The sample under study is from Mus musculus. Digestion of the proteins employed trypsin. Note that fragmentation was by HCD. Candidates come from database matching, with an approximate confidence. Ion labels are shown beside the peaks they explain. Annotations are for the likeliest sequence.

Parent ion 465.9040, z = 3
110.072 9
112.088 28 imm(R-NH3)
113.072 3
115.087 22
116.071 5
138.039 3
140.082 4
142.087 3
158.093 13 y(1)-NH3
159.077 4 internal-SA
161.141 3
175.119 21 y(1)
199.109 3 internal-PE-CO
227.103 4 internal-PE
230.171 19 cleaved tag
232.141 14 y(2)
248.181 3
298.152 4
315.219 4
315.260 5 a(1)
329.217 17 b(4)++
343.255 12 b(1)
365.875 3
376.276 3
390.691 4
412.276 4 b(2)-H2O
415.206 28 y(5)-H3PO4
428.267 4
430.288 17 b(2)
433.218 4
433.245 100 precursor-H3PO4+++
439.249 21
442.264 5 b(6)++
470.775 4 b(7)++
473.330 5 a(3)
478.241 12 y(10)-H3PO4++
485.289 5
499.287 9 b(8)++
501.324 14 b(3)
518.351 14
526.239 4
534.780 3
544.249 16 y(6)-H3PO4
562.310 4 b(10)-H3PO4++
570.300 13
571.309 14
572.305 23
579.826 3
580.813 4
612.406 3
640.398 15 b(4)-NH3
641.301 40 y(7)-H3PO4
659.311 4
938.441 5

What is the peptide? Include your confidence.
- [+229.1629]-LSARPEGGS[+79.9663]GR, probability 0.99

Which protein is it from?
F-box only protein 41 (Fbxo41, Q6NS60), residues 518 to 528.